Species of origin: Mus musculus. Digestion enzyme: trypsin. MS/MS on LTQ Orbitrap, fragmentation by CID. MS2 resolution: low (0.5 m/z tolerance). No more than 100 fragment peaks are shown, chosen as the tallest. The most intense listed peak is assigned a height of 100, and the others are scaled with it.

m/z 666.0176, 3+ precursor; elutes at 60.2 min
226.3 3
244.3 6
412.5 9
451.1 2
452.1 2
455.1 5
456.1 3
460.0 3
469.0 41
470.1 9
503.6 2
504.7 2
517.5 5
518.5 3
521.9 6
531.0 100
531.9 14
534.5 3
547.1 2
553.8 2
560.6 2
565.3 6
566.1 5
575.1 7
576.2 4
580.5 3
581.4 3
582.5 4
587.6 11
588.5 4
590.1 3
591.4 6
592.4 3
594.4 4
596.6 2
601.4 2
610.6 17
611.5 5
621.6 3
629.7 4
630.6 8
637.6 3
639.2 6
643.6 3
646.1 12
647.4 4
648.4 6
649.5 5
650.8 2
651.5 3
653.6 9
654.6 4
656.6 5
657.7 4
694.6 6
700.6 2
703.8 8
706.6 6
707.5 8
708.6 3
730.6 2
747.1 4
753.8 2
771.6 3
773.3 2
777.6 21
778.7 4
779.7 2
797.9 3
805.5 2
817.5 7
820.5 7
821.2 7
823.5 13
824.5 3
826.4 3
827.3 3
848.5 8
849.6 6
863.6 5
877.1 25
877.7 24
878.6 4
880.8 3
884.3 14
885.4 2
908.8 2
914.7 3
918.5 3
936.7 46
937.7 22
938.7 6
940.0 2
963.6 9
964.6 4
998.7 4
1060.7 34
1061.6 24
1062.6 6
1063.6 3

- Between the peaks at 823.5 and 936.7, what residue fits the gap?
  Peak-to-peak difference 113.2; matches leucine or isoleucine (L/I), residue mass 113.1.

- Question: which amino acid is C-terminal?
  K = lysine.

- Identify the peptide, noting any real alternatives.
  TKDVHLEIPDAADSFIPK [near certain, 99%]

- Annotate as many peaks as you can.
  244.3 y2; 412.5 b7 2+; 469.0 b8 2+; 531.0 y10 2+; 587.6 y11 2+; 591.4 y5; 592.4 y5 13C; 610.6 b11 2+; 646.1 b12 2+; 706.6 y6; 777.6 y7; 778.7 y7 13C; 823.5 b7; 824.5 b7 13C; 848.5 y8; 877.1 b16 2+; 884.3 y16 2+; 936.7 b8; 937.7 b8 13C; 963.6 y9; 964.6 y9 13C; 1060.7 y10; 1061.6 y10 13C

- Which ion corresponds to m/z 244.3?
  Ion: y2. m/z: 244.3. Corresponds to the last 2 residues (PK), charge 1+.

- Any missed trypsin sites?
  1 missed, following K2.

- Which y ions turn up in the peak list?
  y2, y5, y6, y7, y8, y9, y10, y11 and y16.